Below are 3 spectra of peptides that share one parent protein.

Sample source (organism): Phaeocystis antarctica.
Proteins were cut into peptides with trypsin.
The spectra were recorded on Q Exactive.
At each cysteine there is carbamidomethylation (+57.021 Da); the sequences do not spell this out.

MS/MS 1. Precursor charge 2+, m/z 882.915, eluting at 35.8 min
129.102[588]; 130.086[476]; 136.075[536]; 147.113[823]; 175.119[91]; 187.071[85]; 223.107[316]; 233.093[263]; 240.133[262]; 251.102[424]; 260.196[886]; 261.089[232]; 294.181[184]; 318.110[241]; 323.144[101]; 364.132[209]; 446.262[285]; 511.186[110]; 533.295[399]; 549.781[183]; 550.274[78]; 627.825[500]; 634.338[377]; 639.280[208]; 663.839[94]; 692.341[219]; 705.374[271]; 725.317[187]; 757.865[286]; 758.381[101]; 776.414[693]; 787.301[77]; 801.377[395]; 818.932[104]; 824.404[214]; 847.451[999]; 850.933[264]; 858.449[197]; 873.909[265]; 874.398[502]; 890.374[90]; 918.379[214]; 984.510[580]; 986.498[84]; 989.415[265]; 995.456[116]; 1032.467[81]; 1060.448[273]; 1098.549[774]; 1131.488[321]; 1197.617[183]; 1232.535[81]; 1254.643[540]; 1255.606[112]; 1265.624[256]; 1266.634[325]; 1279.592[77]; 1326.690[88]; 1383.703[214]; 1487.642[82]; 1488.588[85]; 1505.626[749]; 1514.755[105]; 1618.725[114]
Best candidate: YSMEGVNHAAATSGEIK
P(correct): 0.99
Could also be: none close
Annotation:
  847.451 y9
  260.196 y2
  147.113 y1
  1098.549 y11
  1505.626 b15
  776.414 y8
  129.102 y1-H2O
  984.510 y10
  1254.643 y13
  136.075 Imm-Y
  874.398 precursor-NH3^2+
  627.825 y13^2+
  130.086 y1-NH3
  251.102 b2
  533.295 y5
  801.377 y16^2+
  634.338 y6
  1131.488 b11
  223.107 a2
  757.865 y15^2+
  446.262 y4
  1060.448 b10
  705.374 y7
  873.909 precursor-H2O^2+
  989.415 b9
  233.093 b2-H2O
  318.110 int MEG
  261.089 int ME
  692.341 y14^2+
  1383.703 y14
  918.379 b8
  364.132 b3-H2O
  1197.617 y12
  549.781 y11^2+
  1618.725 b16
  511.186 b4
  323.144 int NHA
  1488.588 b15-NH3
  187.071 int EG
  1487.642 b15-H2O
  1232.535 b12

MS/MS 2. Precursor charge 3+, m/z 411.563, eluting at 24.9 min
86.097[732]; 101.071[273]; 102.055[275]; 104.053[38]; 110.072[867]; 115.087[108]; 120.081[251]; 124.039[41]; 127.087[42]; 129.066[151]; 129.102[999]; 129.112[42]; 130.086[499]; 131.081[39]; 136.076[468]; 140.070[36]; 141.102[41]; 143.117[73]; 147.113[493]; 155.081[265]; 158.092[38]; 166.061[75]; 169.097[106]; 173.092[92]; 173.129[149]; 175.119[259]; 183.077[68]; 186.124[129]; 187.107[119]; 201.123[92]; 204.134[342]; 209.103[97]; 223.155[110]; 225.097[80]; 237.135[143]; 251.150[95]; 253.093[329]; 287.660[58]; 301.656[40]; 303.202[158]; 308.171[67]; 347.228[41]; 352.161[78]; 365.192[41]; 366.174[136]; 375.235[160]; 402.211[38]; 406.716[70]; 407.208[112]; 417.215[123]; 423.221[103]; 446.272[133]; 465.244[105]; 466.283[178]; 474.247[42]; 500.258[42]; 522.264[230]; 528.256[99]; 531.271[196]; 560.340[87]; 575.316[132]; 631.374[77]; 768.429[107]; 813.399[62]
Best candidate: VDHIHAGTVVGK
P(correct): 0.99
Could also be: none close
Annotation:
  129.102 y1-H2O
  110.072 Imm-H
  86.097 Imm-L/I
  130.086 y1-NH3
  147.113 y1
  204.134 y2
  303.202 y3
  366.174 int DHI
  186.124 y2-H2O
  187.107 a2
  407.208 b8-H2O^2+
  768.429 y8
  465.244 b4
  560.340 y6
  352.161 b3
  631.374 y7
  813.399 b8-H2O
  301.656 b5^2+

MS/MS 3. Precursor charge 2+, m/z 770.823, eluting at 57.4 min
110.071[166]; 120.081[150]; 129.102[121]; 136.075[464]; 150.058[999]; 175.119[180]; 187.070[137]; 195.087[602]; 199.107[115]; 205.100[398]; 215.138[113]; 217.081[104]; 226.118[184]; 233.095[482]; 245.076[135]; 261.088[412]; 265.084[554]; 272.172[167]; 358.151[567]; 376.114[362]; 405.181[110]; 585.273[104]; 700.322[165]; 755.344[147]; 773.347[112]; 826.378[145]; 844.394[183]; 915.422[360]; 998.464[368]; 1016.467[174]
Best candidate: GHYLNSTAATMEDM
P(correct): 0.99
Could also be: none close
Annotation:
  150.058 y1
  195.087 b2
  358.151 b3
  265.084 y2
  233.095 int TM
  136.075 Imm-Y
  261.088 int ME
  205.100 int TM-CO
  998.464 b10-H2O
  376.114 y3-H2O
  915.422 b9
  844.394 b8
  1016.467 b10
  110.071 Imm-H
  755.344 b7-H2O
  826.378 b8-H2O
  245.076 int ED
  773.347 b7
  585.273 b5
  217.081 int ED-CO

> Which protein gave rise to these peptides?
Ribulose bisphosphate carboxylase large chain (rbcL, G9FID8).

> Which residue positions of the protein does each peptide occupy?
YSMEGVNHAAATSGEIK (224-240), GHYLNSTAATMEDM (241-254), VDHIHAGTVVGK (326-337).

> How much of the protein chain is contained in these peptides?
The covered part amounts to 43 of 488 residues (9%).